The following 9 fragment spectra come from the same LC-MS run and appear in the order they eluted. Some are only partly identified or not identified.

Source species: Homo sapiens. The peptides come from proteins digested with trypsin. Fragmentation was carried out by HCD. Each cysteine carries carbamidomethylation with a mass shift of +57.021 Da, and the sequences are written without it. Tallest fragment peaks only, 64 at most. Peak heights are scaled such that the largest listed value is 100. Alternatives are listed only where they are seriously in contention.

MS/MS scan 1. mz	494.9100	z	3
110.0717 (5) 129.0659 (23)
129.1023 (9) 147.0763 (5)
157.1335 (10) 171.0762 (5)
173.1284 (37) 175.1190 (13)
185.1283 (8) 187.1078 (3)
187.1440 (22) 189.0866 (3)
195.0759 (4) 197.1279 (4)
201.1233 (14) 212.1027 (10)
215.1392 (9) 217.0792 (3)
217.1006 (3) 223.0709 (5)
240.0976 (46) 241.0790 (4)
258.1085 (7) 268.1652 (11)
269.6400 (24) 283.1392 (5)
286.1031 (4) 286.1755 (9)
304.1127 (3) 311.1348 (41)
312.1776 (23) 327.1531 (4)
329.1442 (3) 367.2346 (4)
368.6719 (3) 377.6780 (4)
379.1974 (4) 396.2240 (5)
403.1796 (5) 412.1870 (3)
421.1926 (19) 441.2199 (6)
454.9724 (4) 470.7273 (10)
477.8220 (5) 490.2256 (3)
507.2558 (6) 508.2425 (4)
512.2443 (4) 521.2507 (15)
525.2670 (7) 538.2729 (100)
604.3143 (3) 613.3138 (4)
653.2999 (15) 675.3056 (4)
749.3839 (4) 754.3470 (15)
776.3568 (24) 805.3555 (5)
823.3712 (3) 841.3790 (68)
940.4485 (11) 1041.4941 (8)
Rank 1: Q[+0.9840]QALTVSTDPEHR
Match confidence: 75%
Other possibilities: QQ[+0.9840]ALTVSTDPEHR (25%)
Protein: Coatomer subunit beta' (COPB2, P35606)
Organism: Homo sapiens
Fragment assignments (best match):
110.0717,immonium H
157.1335,internal AL-CO
171.0762,internal ST-H2O
173.1284,internal TV-CO
175.1190,y(1)
185.1283,internal AL
187.1078,internal VS
187.1440,internal LT-CO
189.0866,internal ST
197.1279,internal LT-H2O
201.1233,internal TV
215.1392,internal LT
240.0976,b(2)-H2O
241.0790,b(2)-NH3
258.1085,b(2)
268.1652,internal ALT-H2O
269.6400,y(4)++
286.1031,internal STD-H2O
286.1755,internal ALT
304.1127,internal STD
311.1348,b(3)-H2O
312.1776,y(2)
327.1531,y(5)++
329.1442,b(3)
368.6719,y(6)-H2O++
377.6780,y(6)++
403.1796,internal VSTD
412.1870,y(7)-H2O++
421.1926,y(7)++
441.2199,y(3)
470.7273,y(8)++
512.2443,y(9)-H2O++
521.2507,y(9)++
525.2670,b(5)-H2O
538.2729,y(4)
613.3138,y(11)++
653.2999,y(5)
754.3470,y(6)
823.3712,y(7)-H2O
841.3790,y(7)
940.4485,y(8)
1041.4941,y(9)

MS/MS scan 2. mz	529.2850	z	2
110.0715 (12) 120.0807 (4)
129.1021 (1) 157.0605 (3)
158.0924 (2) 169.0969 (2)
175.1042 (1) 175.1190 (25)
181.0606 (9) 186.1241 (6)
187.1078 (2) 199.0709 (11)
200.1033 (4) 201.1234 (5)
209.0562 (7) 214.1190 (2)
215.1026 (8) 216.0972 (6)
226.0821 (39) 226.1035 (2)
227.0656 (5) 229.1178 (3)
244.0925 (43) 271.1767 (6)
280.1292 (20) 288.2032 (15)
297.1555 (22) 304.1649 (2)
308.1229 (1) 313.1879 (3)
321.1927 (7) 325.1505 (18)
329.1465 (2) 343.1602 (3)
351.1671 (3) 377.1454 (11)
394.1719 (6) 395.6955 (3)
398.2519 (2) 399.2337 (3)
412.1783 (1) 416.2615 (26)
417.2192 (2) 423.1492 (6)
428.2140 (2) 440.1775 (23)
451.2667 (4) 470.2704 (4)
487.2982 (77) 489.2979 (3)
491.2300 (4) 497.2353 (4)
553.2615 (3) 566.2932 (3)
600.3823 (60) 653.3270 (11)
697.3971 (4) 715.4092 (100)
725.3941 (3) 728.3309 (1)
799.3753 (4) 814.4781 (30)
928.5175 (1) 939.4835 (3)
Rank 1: ENVN[+0.9840]LAQIR
Match confidence: 99%
Other possibilities: n/a
Mods: deamidation on N4
Calculated monoisotopic mass: 1056.5564 Da
Error: -0.9 ppm
Protein: Coatomer subunit delta (ARCN1, P48444)
Organism: Homo sapiens
Fragment assignments:
158.0924,y(1)-NH3
175.1190,y(1)
186.1241,internal NV-CO
187.1078,internal VN[+0.9840]-CO
200.1033,internal AQ
201.1234,internal N[+0.9840]L-CO
214.1190,internal NV
215.1026,internal VN[+0.9840]
216.0972,a(2)
226.0821,b(2)-H2O
227.0656,b(2)-NH3
229.1178,internal N[+0.9840]L
244.0925,b(2)
271.1767,y(2)-NH3
288.2032,y(2)
313.1879,internal LAQ
325.1505,b(3)-H2O
329.1465,internal NVN[+0.9840]
343.1602,b(3)
398.2519,y(3)-H2O
399.2337,y(3)-NH3
416.2615,y(3)
428.2140,internal N[+0.9840]LAQ
440.1775,b(4)-H2O
470.2704,y(4)-NH3
487.2982,y(4)
553.2615,b(5)-H2O
600.3823,y(5)
715.4092,y(6)
814.4781,y(7)
928.5175,y(8)

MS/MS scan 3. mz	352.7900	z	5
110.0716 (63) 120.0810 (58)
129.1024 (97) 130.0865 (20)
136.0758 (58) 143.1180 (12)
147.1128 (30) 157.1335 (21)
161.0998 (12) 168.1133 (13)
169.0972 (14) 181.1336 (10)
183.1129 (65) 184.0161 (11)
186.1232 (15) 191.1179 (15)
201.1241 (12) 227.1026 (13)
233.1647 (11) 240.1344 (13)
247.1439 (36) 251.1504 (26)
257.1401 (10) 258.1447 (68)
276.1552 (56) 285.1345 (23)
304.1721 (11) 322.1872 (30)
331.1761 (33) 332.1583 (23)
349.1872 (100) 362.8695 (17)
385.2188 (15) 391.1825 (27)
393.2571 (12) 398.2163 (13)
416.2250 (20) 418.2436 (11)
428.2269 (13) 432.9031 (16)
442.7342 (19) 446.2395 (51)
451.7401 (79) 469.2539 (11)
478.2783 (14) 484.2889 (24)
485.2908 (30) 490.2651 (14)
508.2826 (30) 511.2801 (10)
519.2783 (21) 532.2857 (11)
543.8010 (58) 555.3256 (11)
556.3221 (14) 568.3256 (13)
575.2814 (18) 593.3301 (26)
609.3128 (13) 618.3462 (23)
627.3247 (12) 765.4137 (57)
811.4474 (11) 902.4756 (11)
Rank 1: KGYPEVALHFVKDEK
Match confidence: 90%
Other possibilities: n/a
Mods: none
Calculated monoisotopic mass: 1758.9305 Da
Error: -9.6 ppm
Protein: Coatomer subunit alpha (COPA, P53621)
Organism: Homo sapiens
Fragment assignments:
110.0716,immonium H
120.0810,immonium F
129.1024,y(1)-H2O
130.0865,y(1)-NH3
136.0758,immonium Y
147.1128,y(1)
168.1133,b(2)-H2O
169.0972,b(2)-NH3
186.1232,b(2)
227.1026,internal PE
247.1439,internal FV
251.1504,internal LH
257.1401,internal HF-CO
258.1447,y(2)-H2O
276.1552,y(2)
285.1345,internal HF
322.1872,internal ALH
331.1761,b(3)-H2O
332.1583,b(3)-NH3
349.1872,b(3)
362.8695,y(9)+++
391.1825,y(3)
398.2163,internal LHF
418.2436,a(4)
428.2269,b(4)-H2O
442.7342,y(7)-H2O++
446.2395,b(4)
451.7401,y(7)++
469.2539,internal ALHF
490.2651,internal FVKD
508.2826,y(8)++
519.2783,y(4)
543.8010,y(9)++
575.2814,b(5)
593.3301,y(10)++
618.3462,y(5)
765.4137,y(6)
902.4756,y(7)

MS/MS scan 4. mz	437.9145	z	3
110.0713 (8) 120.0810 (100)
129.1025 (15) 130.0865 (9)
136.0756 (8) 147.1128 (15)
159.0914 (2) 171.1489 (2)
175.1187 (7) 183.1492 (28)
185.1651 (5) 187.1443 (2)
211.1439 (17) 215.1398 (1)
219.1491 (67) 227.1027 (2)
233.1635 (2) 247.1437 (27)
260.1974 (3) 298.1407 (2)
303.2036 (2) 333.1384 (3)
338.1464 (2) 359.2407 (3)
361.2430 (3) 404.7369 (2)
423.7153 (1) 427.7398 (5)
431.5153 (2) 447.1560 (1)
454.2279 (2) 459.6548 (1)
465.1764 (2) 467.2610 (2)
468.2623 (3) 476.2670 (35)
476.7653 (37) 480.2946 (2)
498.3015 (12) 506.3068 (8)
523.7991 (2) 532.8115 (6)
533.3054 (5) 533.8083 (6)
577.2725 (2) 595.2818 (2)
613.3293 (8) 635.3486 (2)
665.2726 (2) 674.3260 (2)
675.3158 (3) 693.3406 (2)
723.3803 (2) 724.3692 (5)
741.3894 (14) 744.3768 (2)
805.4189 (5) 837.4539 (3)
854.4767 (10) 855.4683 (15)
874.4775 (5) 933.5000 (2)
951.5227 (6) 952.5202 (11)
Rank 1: FVLPLQDHTIK as its M+1 isotope
Match confidence: 90%
Other possibilities: n/a
Mods: none
Calculated monoisotopic mass: 1309.7394 Da
Protein: Coatomer subunit beta (COPB1, P53618)
Organism: Homo sapiens
Fragment assignments:
110.0713,immonium H
120.0810,immonium F
129.1025,y(1)-H2O
130.0865,y(1)-NH3
147.1128,y(1)
183.1492,internal LP-CO
187.1443,internal TI-CO
211.1439,internal LP
215.1398,internal TI
219.1491,a(2)
247.1437,b(2)
260.1974,y(2)
361.2430,y(3)
427.7398,y(7)++
454.2279,internal PLQD
467.2610,y(8)-H2O++
476.2670,y(8)++
476.7653,y(8)++ isotope
480.2946,y(4)-H2O
498.3015,y(4)
523.7991,y(9)-H2O++
532.8115,y(9)++
613.3293,y(5)
723.3803,y(6)-H2O
724.3692,y(6)-NH3
741.3894,y(6)
837.4539,y(7)-NH3
854.4767,y(7)
951.5227,y(8)
952.5202,y(8) isotope

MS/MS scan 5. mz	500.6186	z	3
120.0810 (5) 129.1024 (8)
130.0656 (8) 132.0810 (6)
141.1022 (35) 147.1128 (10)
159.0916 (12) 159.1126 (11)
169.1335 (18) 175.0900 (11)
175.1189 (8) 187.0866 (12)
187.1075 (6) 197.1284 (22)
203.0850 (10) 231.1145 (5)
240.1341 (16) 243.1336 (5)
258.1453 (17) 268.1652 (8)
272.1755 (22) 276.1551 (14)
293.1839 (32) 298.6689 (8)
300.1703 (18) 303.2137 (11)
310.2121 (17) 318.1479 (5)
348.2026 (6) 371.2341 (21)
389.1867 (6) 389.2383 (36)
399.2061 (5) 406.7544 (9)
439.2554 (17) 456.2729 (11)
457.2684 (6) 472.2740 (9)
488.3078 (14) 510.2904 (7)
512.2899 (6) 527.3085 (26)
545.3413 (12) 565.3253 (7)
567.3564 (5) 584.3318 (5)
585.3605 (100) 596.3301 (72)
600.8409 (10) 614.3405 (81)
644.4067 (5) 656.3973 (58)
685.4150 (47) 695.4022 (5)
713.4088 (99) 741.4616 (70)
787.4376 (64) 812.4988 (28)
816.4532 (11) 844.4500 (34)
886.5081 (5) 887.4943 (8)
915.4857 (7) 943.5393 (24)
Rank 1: RLWASVMAPVLEK
Match confidence: 99%
Other possibilities: n/a
Mods: none
Calculated monoisotopic mass: 1498.8330 Da
Error: +0.6 ppm
Protein: Pleckstrin homology domain-containing family G member 5 (PLEKHG5, O94827)
Organism: Homo sapiens
Fragment assignments:
129.1024,y(1)-H2O
130.0656,y(2)-NH3++
147.1128,y(1)
159.0916,immonium W
159.1126,internal SV-CO
169.1335,internal PV-CO
175.0900,internal MA-CO
187.1075,internal SV
197.1284,internal PV
203.0850,internal MA
231.1145,internal VM
243.1336,internal LE
258.1453,y(2)-H2O
268.1652,internal APV
272.1755,internal LW-CO
276.1551,y(2)
293.1839,y(5)++
298.6689,b(5)-H2O++
300.1703,internal LW
310.2121,internal PVL
318.1479,internal SVM
348.2026,b(6)-H2O++
389.1867,internal ASVM
389.2383,y(3)
399.2061,internal VMAP
439.2554,internal PVLE
456.2729,b(3)
488.3078,y(4)
527.3085,b(4)
585.3605,y(5)
596.3301,b(5)-H2O
614.3405,b(5)
656.3973,y(6)
685.4150,a(6)
695.4022,b(6)-H2O
713.4088,b(6)
787.4376,y(7)
816.4532,a(7)
844.4500,b(7)
886.5081,y(8)
887.4943,a(8)
915.4857,b(8)

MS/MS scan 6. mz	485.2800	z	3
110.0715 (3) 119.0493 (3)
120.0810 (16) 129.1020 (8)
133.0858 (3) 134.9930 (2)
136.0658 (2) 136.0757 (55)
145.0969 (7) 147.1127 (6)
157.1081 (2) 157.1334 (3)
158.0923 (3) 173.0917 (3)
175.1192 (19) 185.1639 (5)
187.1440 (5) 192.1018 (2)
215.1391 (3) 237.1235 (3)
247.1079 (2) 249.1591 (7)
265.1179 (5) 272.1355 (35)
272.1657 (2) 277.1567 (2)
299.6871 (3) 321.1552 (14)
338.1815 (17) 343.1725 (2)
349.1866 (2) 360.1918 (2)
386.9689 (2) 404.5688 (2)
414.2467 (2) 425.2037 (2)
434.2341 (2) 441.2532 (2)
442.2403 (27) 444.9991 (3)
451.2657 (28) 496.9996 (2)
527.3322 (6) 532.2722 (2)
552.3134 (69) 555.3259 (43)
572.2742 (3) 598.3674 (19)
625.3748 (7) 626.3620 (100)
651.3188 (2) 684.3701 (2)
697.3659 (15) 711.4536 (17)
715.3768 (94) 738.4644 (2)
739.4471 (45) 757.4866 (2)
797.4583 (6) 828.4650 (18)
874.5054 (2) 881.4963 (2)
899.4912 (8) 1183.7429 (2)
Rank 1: RN[+0.9840]AVLAIYTIYR
Match confidence: 90%
Other possibilities: n/a
Mods: deamidation on N2
Calculated monoisotopic mass: 1452.8089 Da
Error: +6.4 ppm
Protein: Coatomer subunit beta (COPB1, P53618)
Organism: Homo sapiens
Fragment assignments:
136.0757,immonium Y
157.1081,y(1)-H2O
158.0923,y(1)-NH3
175.1192,y(1)
187.1440,internal TI-CO
215.1391,internal TI
237.1235,internal YT-CO
247.1079,internal YT-H2O
249.1591,internal IY-CO
265.1179,internal YT
272.1355,b(2)
277.1567,internal IY
321.1552,y(2)-NH3
338.1815,y(2)
343.1725,b(3)
349.1866,y(5)-H2O++
414.2467,a(4)
442.2403,b(4)
451.2657,y(3)
527.3322,a(5)
552.3134,y(4)
555.3259,b(5)
598.3674,a(6)
626.3620,b(6)
697.3659,y(5)-H2O
711.4536,a(7)
715.3768,y(5)
739.4471,b(7)
828.4650,y(6)
881.4963,y(7)-H2O
899.4912,y(7)

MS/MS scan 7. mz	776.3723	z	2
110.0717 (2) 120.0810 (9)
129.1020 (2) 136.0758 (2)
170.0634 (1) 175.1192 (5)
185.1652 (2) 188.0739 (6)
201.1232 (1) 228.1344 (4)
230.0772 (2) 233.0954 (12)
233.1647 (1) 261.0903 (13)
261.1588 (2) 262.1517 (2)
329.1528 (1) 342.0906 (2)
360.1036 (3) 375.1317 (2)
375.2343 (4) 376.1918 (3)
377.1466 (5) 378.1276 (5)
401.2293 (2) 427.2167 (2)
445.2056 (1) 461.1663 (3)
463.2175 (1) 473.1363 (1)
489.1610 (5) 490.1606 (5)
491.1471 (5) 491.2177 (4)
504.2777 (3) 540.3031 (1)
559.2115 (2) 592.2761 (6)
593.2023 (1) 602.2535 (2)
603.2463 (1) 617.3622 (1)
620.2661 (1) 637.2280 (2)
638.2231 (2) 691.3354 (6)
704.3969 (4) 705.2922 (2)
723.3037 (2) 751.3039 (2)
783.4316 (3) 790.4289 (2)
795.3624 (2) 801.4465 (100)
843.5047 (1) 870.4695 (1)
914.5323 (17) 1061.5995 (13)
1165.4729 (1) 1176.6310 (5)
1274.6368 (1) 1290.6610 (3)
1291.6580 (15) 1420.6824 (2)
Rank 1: MEN[+0.9840]DFLPSLELSR
Match confidence: 99%
Other possibilities: n/a
Mods: deamidation on N3
Calculated monoisotopic mass: 1550.7287 Da
Error: +0.9 ppm
Protein: Inositol polyphosphate 5-phosphatase OCRL (OCRL, Q01968)
Organism: Homo sapiens
Fragment assignments:
120.0810,immonium F
175.1192,y(1)
201.1232,internal SL
233.0954,a(2)
233.1647,internal FL-CO
261.0903,b(2)
261.1588,internal FL
262.1517,y(2)
360.1036,internal EN[+0.9840]D
375.2343,y(3)
378.1276,internal N[+0.9840]DF
401.2293,y(7)++
427.2167,internal PSLE
473.1363,b(4)-H2O
491.1471,b(4)
491.2177,internal N[+0.9840]DFL
504.2777,y(4)
540.3031,internal PSLEL
617.3622,y(5)
638.2231,b(5)
704.3969,y(6)
723.3037,a(6)
751.3039,b(6)
783.4316,y(7)-H2O
801.4465,y(7)
914.5323,y(8)
1061.5995,y(9)
1176.6310,y(10)
1274.6368,y(11)-NH3
1291.6580,y(11)
1420.6824,y(12)

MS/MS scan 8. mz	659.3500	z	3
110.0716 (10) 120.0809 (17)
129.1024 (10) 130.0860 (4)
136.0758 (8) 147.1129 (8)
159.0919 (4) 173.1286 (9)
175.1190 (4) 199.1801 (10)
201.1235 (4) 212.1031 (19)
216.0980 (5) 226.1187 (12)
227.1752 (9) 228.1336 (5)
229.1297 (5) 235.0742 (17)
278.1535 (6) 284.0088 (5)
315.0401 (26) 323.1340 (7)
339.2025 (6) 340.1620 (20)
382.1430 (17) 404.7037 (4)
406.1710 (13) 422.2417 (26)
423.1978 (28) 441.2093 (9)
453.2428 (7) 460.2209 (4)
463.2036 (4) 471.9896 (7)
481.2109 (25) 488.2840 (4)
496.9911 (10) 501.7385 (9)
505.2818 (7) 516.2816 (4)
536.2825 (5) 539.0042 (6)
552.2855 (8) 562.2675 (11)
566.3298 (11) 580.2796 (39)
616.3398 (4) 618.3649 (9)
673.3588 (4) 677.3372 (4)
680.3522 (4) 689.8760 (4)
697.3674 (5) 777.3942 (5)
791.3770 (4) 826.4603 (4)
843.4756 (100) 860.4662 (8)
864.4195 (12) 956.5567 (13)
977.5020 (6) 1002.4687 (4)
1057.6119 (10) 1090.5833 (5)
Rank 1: M[+15.9949]SFVVPNQTLPQLNIMK
Match confidence: 99%
Other possibilities: n/a
Mods: oxidation on M1
Calculated monoisotopic mass: 1975.0271 Da
Error: +0.5 ppm
Protein: Inositol polyphosphate 5-phosphatase OCRL (OCRL, Q01968)
Organism: Homo sapiens
Fragment assignments:
120.0809,immonium F
129.1024,y(1)-H2O
130.0860,y(1)-NH3
147.1129,y(1)
212.1031,internal PN
226.1187,internal PQ
228.1336,internal LN
235.0742,b(2)
278.1535,y(2)
339.2025,internal LPQ
340.1620,internal PNQ
382.1430,b(3)
422.2417,y(7)++
441.2093,internal PNQT
453.2428,internal PQLN
463.2036,b(4)-H2O
481.2109,b(4)
505.2818,y(4)
516.2816,b(5)-CH4SO
552.2855,a(5)
562.2675,b(5)-H2O
566.3298,internal PQLNI
580.2796,b(5)
618.3649,y(5)
677.3372,b(6)
689.8760,y(12)-H2O++
697.3674,internal PQLNIM
791.3770,b(7)
843.4756,y(7)
956.5567,y(8)
1002.4687,b(9)-H2O
1057.6119,y(9)

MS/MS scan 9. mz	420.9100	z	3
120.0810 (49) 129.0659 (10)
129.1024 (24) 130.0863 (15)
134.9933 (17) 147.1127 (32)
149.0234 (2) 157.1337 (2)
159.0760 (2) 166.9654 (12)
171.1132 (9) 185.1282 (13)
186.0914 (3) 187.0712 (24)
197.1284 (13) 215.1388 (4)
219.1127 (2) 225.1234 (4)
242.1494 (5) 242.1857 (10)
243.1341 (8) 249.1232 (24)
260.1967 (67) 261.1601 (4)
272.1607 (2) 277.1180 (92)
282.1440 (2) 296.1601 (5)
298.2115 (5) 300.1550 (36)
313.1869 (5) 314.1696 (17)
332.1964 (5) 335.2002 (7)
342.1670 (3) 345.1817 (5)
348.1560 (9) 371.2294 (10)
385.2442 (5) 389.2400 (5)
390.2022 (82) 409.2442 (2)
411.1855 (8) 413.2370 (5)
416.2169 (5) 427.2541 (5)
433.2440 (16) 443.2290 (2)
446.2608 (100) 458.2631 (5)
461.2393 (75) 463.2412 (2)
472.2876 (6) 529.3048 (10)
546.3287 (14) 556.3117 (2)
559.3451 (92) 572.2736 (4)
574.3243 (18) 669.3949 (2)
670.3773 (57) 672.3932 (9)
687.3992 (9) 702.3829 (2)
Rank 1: FELALQLGELK
Match confidence: 99%
Other possibilities: n/a
Mods: none
Calculated monoisotopic mass: 1259.7125 Da
Error: -3.5 ppm
Protein: Coatomer subunit beta' (COPB2, P35606)
Organism: Homo sapiens
Fragment assignments:
120.0810,immonium F
129.1024,y(1)-H2O
130.0863,y(1)-NH3
147.1127,y(1)
157.1337,internal LA-CO
159.0760,internal GE-CO
171.1132,internal LG
185.1282,internal LA
187.0712,internal GE
215.1388,internal EL-CO
225.1234,internal EL-H2O
242.1494,internal LQ
242.1857,y(2)-H2O
243.1341,internal EL
249.1232,a(2)
260.1967,y(2)
277.1180,b(2)
282.1440,internal LGE-H2O
296.1601,internal ELA-H2O
298.2115,internal LAL
300.1550,internal LGE
313.1869,internal ALQ
314.1696,internal ELA
335.2002,y(6)-H2O++
371.2294,y(3)-H2O
389.2400,y(3)
390.2022,b(3)
413.2370,internal LGEL
427.2541,internal ELAL
433.2440,a(4)
443.2290,b(4)-H2O
446.2608,y(4)
461.2393,b(4)
546.3287,a(5)
556.3117,b(5)-H2O
559.3451,y(5)
574.3243,b(5)
669.3949,y(6)-H2O
670.3773,y(6)-NH3
687.3992,y(6)
702.3829,b(6)